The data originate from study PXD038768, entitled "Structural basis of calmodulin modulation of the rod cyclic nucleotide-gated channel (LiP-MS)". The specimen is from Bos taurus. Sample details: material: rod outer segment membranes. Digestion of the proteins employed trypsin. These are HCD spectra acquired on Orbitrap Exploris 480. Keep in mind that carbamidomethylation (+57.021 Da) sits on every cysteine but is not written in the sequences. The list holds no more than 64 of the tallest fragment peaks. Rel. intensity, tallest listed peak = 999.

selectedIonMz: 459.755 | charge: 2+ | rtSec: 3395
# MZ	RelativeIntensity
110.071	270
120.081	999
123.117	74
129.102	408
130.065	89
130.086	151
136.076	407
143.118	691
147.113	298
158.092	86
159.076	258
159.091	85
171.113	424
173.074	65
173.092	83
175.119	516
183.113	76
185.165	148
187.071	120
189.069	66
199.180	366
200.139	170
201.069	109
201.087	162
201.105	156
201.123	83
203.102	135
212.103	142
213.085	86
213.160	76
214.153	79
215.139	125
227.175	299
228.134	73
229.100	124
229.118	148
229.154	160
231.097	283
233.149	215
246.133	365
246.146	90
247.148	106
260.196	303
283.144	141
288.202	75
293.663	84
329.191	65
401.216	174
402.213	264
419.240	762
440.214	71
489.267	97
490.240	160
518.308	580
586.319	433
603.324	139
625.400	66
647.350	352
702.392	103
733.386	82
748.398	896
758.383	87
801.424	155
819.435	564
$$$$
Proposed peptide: VATEVPFR, 99%
Cleavage: one end was not made by the enzyme
Residues whose order the peaks leave open: P6-F7
Peaks accounted for:
120.081 → immonium F
748.398 → y6
419.240 → y3
143.118 → a2
518.308 → y4
819.435 → y7
175.119 → y1
171.113 → b2
647.350 → y5
231.097 → int. TE
402.213 → y3-NH3
401.216 → y7-H2O²⁺
801.424 → y7-H2O
229.118 → int. EV
203.102 → int. TE-CO
158.092 → y1-NH3
213.085 → int. TE-H2O
173.092 → int. AT
201.123 → int. EV-CO